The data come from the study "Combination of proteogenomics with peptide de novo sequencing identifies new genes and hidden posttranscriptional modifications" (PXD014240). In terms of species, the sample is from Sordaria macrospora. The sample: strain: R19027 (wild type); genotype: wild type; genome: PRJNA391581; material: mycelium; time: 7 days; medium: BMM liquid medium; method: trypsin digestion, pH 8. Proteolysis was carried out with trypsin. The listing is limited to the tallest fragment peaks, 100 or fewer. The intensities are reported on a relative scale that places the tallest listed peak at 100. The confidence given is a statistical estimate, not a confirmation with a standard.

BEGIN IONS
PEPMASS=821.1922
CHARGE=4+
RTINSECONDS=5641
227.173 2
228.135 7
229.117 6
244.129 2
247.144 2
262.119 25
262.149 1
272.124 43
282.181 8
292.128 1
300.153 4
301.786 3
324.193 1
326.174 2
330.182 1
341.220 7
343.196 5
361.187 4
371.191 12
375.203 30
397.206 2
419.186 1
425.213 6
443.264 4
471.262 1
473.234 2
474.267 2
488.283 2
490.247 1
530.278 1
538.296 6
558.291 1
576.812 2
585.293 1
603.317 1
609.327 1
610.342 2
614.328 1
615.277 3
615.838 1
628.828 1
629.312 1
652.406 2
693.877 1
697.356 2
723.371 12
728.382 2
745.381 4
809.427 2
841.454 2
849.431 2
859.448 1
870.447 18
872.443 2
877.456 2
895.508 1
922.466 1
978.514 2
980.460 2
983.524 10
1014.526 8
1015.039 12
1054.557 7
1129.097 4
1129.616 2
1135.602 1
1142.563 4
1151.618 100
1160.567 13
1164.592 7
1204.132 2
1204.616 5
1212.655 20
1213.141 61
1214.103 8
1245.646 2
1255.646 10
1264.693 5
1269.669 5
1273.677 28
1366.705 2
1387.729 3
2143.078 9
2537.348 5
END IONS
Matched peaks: 262.149 is y_2 +SR | 425.213 is y_3 +Y | 538.296 is y_4 +I | 609.327 is y_5 +A | 723.371 is y_6 +N | 870.447 is y_7 +F | 983.524 is y_8 +L | 1054.557 is y_9 +A | 1151.618 is y_10 +P | 1264.693 is y_11 +I | 1014.526 is y_18 2+ | 2143.078 is y_19 +D | 1212.655 is y_22 2+ +PAL | 2537.348 is y_23 +L | 272.124 is b_3 +AAE | 371.191 is b_4 +V | 745.381 is b_7 +FNL | 1204.132 is y_22-NH3 2+ | 615.277 is b_6-NH3 | 841.454 is b_8-NH3 | 244.129 is a_3 | 343.196 is a_4 | 227.173 is LL internal | 228.135 is NL internal | 229.117 is EV internal | 247.144 is VF internal | 262.119 is FN internal | 282.181 is LPA internal | 300.153 is AEV internal | 361.187 is VFN internal | 375.203 is FNL internal | 397.206 is PALD internal | 474.267 is VFNL internal | 488.283 is FNLL internal | 614.328 is PALFNA internal
Top candidate: AAEVFNLLPALDGSRPQHTIPALFNAIYSR
Certainty: very high, 99%
Modifications: none
Formula: C150H233N41O42
Precursor error: +1.2 ppm
Explained intensity: 62%
Bond coverage: 16 of 29
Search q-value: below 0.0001
Taxon: Sordaria macrospora
Observed mass: 3280.740 Da
Stretches of unproven order: A1-E3, F5-L7, P9-L11, G13-T19, S29-R30